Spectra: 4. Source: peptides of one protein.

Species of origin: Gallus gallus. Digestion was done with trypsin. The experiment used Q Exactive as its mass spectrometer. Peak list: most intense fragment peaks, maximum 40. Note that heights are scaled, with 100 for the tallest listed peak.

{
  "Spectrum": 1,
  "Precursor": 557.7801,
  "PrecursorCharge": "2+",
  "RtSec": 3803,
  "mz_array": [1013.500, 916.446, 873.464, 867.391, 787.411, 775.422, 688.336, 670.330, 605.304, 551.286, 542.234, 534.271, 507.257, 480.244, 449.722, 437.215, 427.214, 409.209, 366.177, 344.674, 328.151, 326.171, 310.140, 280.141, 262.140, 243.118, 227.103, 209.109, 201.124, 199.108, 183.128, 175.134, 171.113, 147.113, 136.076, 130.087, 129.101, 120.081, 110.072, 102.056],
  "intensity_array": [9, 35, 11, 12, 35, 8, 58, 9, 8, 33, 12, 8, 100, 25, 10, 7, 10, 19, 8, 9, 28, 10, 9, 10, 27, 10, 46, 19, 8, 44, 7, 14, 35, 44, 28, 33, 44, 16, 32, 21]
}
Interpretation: TPEVHAAFDK
Confidence: confident, 99%
Interpreted peaks: [(147.113, "y1"), (262.140, "y2"), (409.209, "y3"), (480.244, "y4"), (551.286, "y5"), (688.336, "y6"), (344.674, "y6 2+"), (787.411, "y7"), (916.446, "y8"), (1013.500, "y9"), (507.257, "y9 2+"), (199.108, "b2"), (328.151, "b3"), (427.214, "b4"), (129.101, "y1-H2O"), (130.087, "y1-NH3"), (670.330, "y6-H2O"), (449.722, "y8-H2O 2+"), (310.140, "b3-H2O"), (171.113, "a2"), (227.103, "internal-PE"), (280.141, "internal-HAA"), (326.171, "internal-PEV"), (366.177, "internal-EVH"), (437.215, "internal-EVHA"), (534.271, "internal-PEVHA"), (605.304, "internal-PEVHAA"), (102.056, "immonium E"), (110.072, "immonium H"), (120.081, "immonium F")]

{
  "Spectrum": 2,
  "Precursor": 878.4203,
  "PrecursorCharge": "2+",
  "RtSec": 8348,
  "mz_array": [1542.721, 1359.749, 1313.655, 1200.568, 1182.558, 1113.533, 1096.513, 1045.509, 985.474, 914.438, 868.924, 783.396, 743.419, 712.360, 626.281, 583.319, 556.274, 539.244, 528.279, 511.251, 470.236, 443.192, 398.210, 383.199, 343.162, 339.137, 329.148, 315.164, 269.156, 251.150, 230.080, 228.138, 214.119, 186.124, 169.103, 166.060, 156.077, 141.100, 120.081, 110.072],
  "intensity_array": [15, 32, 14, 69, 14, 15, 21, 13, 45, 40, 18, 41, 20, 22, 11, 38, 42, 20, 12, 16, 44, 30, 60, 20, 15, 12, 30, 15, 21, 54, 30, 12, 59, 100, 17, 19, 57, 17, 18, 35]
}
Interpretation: NVDNLSQAMAELSNLH
Confidence: confident, 99%
Interpreted peaks: [(156.077, "y1"), (269.156, "y2"), (383.199, "y3"), (470.236, "y4"), (583.319, "y5"), (712.360, "y6"), (783.396, "y7"), (914.438, "y8"), (985.474, "y9"), (1113.533, "y10"), (1200.568, "y11"), (1313.655, "y12"), (1542.721, "y14"), (214.119, "b2"), (329.148, "b3"), (443.192, "b4"), (556.274, "b5"), (251.150, "y2-H2O"), (1096.513, "y10-NH3"), (1182.558, "y11-H2O"), (539.244, "b5-NH3"), (626.281, "b6-NH3"), (186.124, "a2"), (528.279, "a5"), (315.164, "internal-NLS"), (343.162, "internal-DNL"), (110.072, "immonium H")]

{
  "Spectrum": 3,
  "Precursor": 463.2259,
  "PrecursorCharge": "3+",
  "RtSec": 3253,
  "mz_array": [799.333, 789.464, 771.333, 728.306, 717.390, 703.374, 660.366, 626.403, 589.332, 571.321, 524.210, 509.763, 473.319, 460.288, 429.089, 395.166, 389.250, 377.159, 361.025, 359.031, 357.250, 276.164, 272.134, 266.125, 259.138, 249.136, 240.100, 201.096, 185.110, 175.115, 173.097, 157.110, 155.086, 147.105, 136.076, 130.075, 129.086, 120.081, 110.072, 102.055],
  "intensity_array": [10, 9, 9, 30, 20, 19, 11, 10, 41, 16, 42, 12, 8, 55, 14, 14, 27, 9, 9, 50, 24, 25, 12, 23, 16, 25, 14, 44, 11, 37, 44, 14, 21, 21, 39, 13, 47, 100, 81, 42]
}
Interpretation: HQEEFGAEALTR
Confidence: confident, 99%
Interpreted peaks: [(276.164, "y2"), (389.250, "y3"), (460.288, "y4"), (589.332, "y5"), (660.366, "y6"), (717.390, "y7"), (266.125, "b2"), (395.166, "b3"), (524.210, "b4"), (728.306, "b6"), (799.333, "b7"), (259.138, "y2-NH3"), (130.075, "y2-NH3 2+"), (571.321, "y5-H2O"), (377.159, "b3-H2O"), (102.055, "immonium E"), (110.072, "immonium H"), (120.081, "immonium F")]

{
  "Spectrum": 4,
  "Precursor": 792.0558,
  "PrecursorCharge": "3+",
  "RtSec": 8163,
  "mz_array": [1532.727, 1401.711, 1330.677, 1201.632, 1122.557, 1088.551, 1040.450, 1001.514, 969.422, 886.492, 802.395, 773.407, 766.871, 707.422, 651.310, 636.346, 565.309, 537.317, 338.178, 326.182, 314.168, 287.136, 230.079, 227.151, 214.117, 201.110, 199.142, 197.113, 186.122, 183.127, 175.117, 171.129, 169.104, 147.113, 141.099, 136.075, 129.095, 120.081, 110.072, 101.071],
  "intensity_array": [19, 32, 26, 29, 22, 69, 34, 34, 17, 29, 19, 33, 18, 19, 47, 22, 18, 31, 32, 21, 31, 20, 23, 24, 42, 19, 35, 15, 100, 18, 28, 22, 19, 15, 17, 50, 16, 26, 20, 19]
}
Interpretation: NVDNLSQAMAELSN(+0.98)LHAYNLR
Confidence: confident, 99%
Interpreted peaks: [(175.117, "y1"), (565.309, "y4"), (636.346, "y5"), (773.407, "y6"), (886.492, "y7"), (1001.514, "y8"), (1088.551, "y9"), (1201.632, "y10"), (1330.677, "y11"), (1401.711, "y12"), (1532.727, "y13"), (766.871, "y13 2+"), (802.395, "y14 2+"), (214.117, "b2"), (186.122, "a2"), (230.079, "internal-DN"), (287.136, "internal-SQA"), (314.168, "internal-AEL"), (101.071, "immonium Q"), (110.072, "immonium H"), (136.075, "immonium Y")]

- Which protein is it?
  Hemoglobin subunit alpha-D (HBAD, P02001).

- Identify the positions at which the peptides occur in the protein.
  HQEEFGAEALTR (20-31), NVDNLSQAMAELSNLH (72-87), NVDNLSQAMAELSNLHAYNLR (72-92), TPEVHAAFDK (118-127).

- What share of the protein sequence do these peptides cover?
  The protein has 141 residues and they cover 43 of them (30%).